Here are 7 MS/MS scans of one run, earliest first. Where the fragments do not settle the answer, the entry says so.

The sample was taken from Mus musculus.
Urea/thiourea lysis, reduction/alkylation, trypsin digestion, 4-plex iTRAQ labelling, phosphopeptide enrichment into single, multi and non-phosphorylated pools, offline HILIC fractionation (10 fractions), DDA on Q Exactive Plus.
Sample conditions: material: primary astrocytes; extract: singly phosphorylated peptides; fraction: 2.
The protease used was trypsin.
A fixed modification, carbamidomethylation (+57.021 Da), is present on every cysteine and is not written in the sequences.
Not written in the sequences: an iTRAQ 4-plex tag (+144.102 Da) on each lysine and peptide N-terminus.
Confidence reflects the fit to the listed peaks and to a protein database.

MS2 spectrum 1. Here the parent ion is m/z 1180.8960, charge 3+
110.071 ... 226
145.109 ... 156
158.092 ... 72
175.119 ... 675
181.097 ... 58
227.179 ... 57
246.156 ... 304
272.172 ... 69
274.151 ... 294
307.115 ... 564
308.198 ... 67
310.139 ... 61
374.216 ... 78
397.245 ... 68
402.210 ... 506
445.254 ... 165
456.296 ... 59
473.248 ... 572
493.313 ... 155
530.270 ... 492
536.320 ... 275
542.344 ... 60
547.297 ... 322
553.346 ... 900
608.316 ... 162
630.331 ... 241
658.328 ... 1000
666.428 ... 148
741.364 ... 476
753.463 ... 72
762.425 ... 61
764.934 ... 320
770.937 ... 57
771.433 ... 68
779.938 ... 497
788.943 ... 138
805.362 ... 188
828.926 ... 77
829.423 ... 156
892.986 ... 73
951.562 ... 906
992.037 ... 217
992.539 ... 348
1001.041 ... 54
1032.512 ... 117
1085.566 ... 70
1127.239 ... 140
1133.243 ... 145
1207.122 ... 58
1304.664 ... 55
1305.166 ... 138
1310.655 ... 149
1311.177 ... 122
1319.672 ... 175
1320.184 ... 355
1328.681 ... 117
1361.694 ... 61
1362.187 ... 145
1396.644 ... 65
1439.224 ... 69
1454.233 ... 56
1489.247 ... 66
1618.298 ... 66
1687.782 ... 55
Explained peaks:
  175.119 y1 +R
  246.156 y2 +A
  456.296 y4 +PL
  553.346 y5 +P
  666.428 y6 +L
  753.463 y7 +S
  951.562 y9 +PT
  828.926 y15 2+
  274.151 b1 +E
  402.210 b2 +Q
  473.248 b3 +A
  530.270 b4 +G
  658.328 b5 +Q
  805.362 b6 +M(ox)
  158.092 y1-NH3
  536.320 y5-NH3
  779.938 y15-H3PO4 2+
  892.986 y17-H3PO4 2+
  992.037 y19-H3PO4 2+
  1032.512 y19-NH3 2+
  1319.672 y26-H3PO4 2+
  741.364 b6-CH4SO
  1396.644 b13-CH4SO
  374.216 a2
  445.254 a3
  630.331 a5
  308.198 internal-LPP
  145.109 intact tag
  992.539 y19-H3PO4 2+ M+1
  1320.184 y26-H3PO4 2+ M+1
Assignment: EQAGQM(ox)PETAAGEPTPEPPRTSS(ph)PTSLPPLAR - 80%; EQAGQM(ox)PETAAGEPTPEPPRTS(ph)SPTSLPPLAR - 10%; EQAGQM(ox)PETAAGEPTPEPPRT(ph)SSPTSLPPLAR - 5%
The fragments leave the site open.
Protein match: Eukaryotic translation initiation factor 4 gamma 3 (Eif4g3, Q80XI3); Precursor neutral mass: 3539.666 Da

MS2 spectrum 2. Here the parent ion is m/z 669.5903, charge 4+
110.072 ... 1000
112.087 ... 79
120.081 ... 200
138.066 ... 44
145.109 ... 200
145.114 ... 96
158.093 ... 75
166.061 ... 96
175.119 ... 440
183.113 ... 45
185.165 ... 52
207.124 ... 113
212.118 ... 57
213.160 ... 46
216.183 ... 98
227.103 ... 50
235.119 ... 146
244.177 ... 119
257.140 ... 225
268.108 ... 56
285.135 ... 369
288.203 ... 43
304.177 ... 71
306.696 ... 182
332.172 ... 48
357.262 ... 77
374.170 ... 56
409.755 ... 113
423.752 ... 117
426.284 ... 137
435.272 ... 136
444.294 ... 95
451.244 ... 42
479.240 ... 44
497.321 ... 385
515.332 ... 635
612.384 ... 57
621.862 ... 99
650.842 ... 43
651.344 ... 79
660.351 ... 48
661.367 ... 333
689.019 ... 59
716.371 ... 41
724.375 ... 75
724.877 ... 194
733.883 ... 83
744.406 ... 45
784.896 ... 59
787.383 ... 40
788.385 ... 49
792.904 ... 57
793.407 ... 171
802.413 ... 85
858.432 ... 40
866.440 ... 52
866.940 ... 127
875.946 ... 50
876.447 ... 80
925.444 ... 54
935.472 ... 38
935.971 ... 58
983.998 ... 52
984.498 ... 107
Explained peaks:
  175.119 y1 +R
  288.203 y2 +L
  435.272 y3 +F
  661.367 y5 +PE
  244.177 b1 +V
  357.262 b2 +L
  444.294 b3 +S
  515.332 b4 +A
  612.384 b5 +P
  423.752 b7 2+ +PH
  158.093 y1-NH3
  744.406 y6-H3PO4
  650.842 y11-H3PO4 2+
  724.375 y12-H3PO4 2+
  792.904 y13-H3PO4 2+
  866.440 y14-H3PO4 2+
  426.284 b3-H2O
  497.321 b4-H2O
  216.183 a1
  207.124 internal-PH-CO
  227.103 internal-PE
  235.119 internal-PH
  257.140 internal-HF-CO
  285.135 internal-HF
  332.172 internal-PPH
  374.170 internal-PEF
  479.240 internal-PPHF
  110.072 Imm-H
  112.087 Imm-R-NH3
  120.081 Imm-F
  145.109 intact tag
Assignment: VLSAPPHFHFGQTNRT(ph)PEFLR - 90%; VLSAPPHFHFGQT(ph)NRTPEFLR - 10%
The fragments leave the site open.
Mods: phosphorylation on T16; Protein match: Elongation factor 1-gamma (Eef1g, Q9D8N0); Precursor neutral mass: 2674.332 Da; Residues the ladder does not order: P6-H7, F8-T16, P17-E18

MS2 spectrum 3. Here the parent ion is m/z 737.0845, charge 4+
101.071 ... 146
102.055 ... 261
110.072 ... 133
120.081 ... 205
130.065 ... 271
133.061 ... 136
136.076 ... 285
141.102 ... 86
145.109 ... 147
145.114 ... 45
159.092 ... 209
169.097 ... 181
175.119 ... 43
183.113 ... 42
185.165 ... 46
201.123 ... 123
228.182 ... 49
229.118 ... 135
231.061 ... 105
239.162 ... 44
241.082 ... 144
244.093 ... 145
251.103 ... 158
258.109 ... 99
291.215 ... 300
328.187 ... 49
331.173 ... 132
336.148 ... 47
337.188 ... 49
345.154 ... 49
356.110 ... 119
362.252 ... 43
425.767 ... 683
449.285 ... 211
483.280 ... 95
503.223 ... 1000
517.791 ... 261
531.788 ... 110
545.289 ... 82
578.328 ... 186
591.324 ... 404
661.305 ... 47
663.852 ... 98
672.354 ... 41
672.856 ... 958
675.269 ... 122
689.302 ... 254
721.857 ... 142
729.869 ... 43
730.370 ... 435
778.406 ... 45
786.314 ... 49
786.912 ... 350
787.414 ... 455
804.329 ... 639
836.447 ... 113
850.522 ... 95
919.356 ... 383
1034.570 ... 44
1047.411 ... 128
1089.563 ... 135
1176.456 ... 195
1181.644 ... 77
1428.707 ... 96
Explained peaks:
  291.215 y1 +K
  362.252 y2 +A
  449.285 y3 +S
  578.328 y4 +E
  850.522 y5 +K
  425.767 y5 2+
  483.280 y6 2+ +D
  331.173 b2 +AD
  503.223 b4 +GD
  689.302 b5 +W
  804.329 b6 +D
  919.356 b7 +D
  1047.411 b8 +Q
  1176.456 b9 +E
  1034.570 y7-H3PO4
  517.791 y7-H3PO4 2+
  1181.644 y8-H3PO4
  591.324 y8-H3PO4 2+
  672.856 y9-H3PO4 2+
  730.370 y10-H3PO4 2+
  786.912 y11-H3PO4 2+
  836.447 y12-H3PO4 2+
  786.314 b6-H2O
  661.305 a5
  201.123 internal-EV-CO
  229.118 internal-EV
  231.061 internal-DD
  244.093 internal-DQ
  258.109 internal-QE
  328.187 internal-VLD
  101.071 Imm-Q
  102.055 Imm-E
  120.081 Imm-F
  136.076 Imm-Y
  159.092 Imm-W
  145.109 intact tag
  787.414 y11-H3PO4 2+ M+1
Assignment: ADGDWDDQEVLDYFS(ph)DKESAK - 99%
Mods: phosphorylation on S15; Protein match: Bcl-2-associated transcription factor 1 (Bclaf1, Q8K019); Precursor neutral mass: 2944.309 Da; Residues the ladder does not order: A1-D2, G3-D4, V10-S15

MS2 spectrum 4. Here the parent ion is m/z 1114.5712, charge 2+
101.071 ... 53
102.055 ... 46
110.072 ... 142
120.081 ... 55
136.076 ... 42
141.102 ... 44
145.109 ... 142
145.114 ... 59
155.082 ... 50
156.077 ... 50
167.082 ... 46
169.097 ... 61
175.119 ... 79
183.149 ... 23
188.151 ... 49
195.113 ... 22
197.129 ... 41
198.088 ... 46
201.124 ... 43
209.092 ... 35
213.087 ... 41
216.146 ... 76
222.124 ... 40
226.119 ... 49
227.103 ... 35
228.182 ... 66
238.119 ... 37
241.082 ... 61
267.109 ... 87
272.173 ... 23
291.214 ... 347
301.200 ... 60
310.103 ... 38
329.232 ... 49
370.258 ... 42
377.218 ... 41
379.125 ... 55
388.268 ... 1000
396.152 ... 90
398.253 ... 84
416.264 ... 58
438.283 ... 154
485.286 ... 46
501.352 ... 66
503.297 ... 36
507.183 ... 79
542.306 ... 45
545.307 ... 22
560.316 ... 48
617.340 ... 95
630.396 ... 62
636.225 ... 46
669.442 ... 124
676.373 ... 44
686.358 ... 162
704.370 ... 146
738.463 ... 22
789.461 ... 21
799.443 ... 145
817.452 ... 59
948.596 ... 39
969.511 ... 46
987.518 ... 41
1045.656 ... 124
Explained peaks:
  291.214 y1 +K
  388.268 y2 +P
  501.352 y3 +L
  669.442 y5 +PA
  216.146 b1 +A
  329.232 b2 +L
  416.264 b3 +S
  503.297 b4 +S
  560.316 b5 +G
  617.340 b6 +G
  704.370 b7 +S
  817.452 b8 +I
  370.258 y2-H2O
  738.463 y6-H3PO4
  948.596 y8-H3PO4
  1045.656 y9-H3PO4
  398.253 b3-H2O
  485.286 b4-H2O
  542.306 b5-H2O
  686.358 b7-H2O
  799.443 b8-H2O
  987.518 b10-H3PO4
  188.151 a1
  676.373 a7
  789.461 a8
  141.102 internal-PA-CO
  169.097 internal-PA
  195.113 internal-PP
  201.124 internal-LS
  145.109 intact tag
Assignment: ALSSGGSITS(ph)PPLS(ph)PALPK - 85%; ALSSGGSIT(ph)SPPLS(ph)PALPK - 15%
The fragments leave the site open.
Mods: phosphorylation on S10 and phosphorylation on S14; Protein match: GRB10-interacting GYF protein 2 (Gigyf2, Q6Y7W8); Precursor neutral mass: 2227.128 Da; Residues the ladder does not order: T9-S14, P15-A16

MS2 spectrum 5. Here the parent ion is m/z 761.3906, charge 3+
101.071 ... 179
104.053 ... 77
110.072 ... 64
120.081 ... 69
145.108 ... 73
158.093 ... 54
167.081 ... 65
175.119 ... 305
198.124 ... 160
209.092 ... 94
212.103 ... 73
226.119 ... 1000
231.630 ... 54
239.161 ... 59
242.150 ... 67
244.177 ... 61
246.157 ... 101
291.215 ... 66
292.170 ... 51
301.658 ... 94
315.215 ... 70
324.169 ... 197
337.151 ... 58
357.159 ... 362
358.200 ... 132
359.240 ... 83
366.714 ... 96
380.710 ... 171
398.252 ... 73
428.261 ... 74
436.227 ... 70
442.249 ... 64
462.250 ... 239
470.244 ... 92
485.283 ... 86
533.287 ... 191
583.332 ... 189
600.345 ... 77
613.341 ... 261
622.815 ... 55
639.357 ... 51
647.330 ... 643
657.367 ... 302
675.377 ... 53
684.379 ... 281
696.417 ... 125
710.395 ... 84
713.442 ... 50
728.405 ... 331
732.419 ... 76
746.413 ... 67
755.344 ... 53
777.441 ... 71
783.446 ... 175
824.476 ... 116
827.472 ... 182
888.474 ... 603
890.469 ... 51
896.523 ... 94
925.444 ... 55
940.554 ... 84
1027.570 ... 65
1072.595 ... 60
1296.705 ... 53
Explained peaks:
  175.119 y1 +R
  246.157 y2 +A
  359.240 y3 +I
  755.344 y7
  925.444 y9 +VA
  244.177 b1 +V
  315.215 b2 +A
  462.250 b3 +M(ox)
  533.287 b4 +A
  647.330 b5 +N
  888.474 b7 +IQ
  158.093 y1-NH3
  428.261 y4-H3PO4
  600.345 y6-H3PO4
  657.367 y7-H3PO4
  728.405 y8-H3PO4
  827.472 y9-H3PO4
  940.554 y10-H3PO4
  1296.705 y13-H3PO4
  398.252 b3-CH4SO
  583.332 b5-CH4SO
  696.417 b6-CH4SO
  824.476 b7-CH4SO
  357.159 internal-PQM
  470.244 internal-PQML
  101.071 Imm-Q
  104.053 Imm-M
  145.108 intact tag
Assignment: VAM(ox)ANIQPQMLVAGATS(ph)IAR - 95%
Mods: oxidation on M3 and phosphorylation on S17; Protein match: Vinculin (Vcl, Q64727); Precursor neutral mass: 2281.150 Da; Residues the ladder does not order: I6-Q7, P8-L11, V12-A13, G14-S17

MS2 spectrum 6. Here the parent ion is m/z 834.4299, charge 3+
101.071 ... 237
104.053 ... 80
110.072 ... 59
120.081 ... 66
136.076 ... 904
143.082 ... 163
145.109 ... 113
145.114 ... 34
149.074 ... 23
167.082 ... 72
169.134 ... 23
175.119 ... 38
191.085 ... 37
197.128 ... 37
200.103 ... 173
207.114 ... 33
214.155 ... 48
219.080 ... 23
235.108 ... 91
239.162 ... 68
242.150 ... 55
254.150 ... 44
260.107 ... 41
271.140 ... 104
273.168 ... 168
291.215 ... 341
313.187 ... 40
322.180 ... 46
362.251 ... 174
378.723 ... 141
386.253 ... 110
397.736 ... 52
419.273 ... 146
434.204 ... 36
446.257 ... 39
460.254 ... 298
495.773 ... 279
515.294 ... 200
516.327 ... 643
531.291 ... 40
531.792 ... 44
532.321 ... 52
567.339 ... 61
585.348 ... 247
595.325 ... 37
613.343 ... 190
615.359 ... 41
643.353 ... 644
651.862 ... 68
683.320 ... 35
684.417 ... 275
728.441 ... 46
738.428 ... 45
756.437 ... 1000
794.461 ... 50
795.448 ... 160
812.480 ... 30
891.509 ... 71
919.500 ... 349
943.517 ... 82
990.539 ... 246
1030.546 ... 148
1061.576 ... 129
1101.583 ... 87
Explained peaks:
  291.215 y1 +K
  362.251 y2 +A
  419.273 y3 +G
  516.327 y4 +P
  683.320 y5 +S(ph)
  273.168 b1 +Q
  386.253 b2 +I
  515.294 b3 +E
  643.353 b4 +Q
  756.437 b5 +L
  919.500 b6 +Y
  990.539 b7 +A
  1061.576 b8 +A
  585.348 y5-H3PO4
  684.417 y6-H3PO4
  812.480 y7-H3PO4
  943.517 y8-H3PO4
  1030.546 y9-H3PO4
  1101.583 y10-H3PO4
  738.428 b5-H2O
  615.359 a4
  728.441 a5
  891.509 a6
  143.082 internal-AA
  191.085 internal-SM-CO
  200.103 internal-AQ
  207.114 internal-YA-CO
  214.155 internal-QL-CO
  219.080 internal-SM
  235.108 internal-YA
  242.150 internal-QL
  260.107 internal-MQ
  271.140 internal-AAQ
  313.187 internal-AQL
  434.204 internal-YAAQ
  101.071 Imm-Q
  104.053 Imm-M
  136.076 Imm-Y
  145.109 intact tag
Assignment: QIEQLYAAQLASMQVS(ph)PGAK - 99%
Mods: phosphorylation on S16; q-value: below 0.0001; Protein match: Transcription factor SOX-6 (Sox6, P40645); Precursor neutral mass: 2500.268 Da; Residues the ladder does not order: Q9-V15

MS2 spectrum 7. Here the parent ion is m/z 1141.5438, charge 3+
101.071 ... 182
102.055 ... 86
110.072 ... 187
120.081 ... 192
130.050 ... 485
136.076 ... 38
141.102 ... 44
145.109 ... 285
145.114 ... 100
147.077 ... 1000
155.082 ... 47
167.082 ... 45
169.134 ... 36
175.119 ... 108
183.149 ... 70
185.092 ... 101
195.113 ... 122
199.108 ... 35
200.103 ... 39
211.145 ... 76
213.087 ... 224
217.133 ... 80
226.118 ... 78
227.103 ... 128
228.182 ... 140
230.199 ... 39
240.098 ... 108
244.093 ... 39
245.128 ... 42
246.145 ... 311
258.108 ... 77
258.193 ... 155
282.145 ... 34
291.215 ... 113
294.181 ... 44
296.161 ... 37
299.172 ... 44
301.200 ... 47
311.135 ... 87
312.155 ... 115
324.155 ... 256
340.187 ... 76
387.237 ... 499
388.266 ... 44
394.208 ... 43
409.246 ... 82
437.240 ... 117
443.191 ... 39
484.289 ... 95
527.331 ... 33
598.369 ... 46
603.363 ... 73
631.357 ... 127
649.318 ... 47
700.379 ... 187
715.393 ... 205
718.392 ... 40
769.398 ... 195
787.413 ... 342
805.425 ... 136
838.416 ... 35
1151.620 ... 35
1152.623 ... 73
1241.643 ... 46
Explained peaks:
  147.077 y1 +Q
  246.145 y2 +V
  258.193 b1 +I
  387.237 b2 +E
  484.289 b3 +P
  631.357 b4 +F
  718.392 b5 +S
  805.425 b6 +S
  1241.643 b10
  130.050 y1-NH3
  299.172 y3-H2O
  700.379 b5-H2O
  787.413 b6-H2O
  230.199 a1
  603.363 a4
  167.082 internal-SP-H2O
  183.149 internal-LP-CO
  185.092 internal-SP
  195.113 internal-PP
  199.108 internal-EP-CO
  200.103 internal-QA
  211.145 internal-LP
  213.087 internal-PD
  217.133 internal-PF-CO
  226.118 internal-PQ
  227.103 internal-EP
  240.098 internal-EQ-H2O
  244.093 internal-QD
  245.128 internal-PF
  258.108 internal-EQ
  282.145 internal-SPP
  312.155 internal-PDV
  324.155 internal-PPE
  340.187 internal-PEL
  437.240 internal-PPEL
  443.191 internal-ANEQ
  649.318 internal-PPELPD
  715.393 internal-PDVMK
  101.071 Imm-Q
  102.055 Imm-E
  120.081 Imm-F
  145.109 intact tag
Assignment: IEPFSSPPELPDVMKPQDSGGS(ph)ANEQAVQ - 45%; IEPFSSPPELPDVMKPQDS(ph)GGSANEQAVQ - 40%
The fragments leave the site open.
Protein match: Elongin-B (Elob, P62869); Precursor neutral mass: 3421.610 Da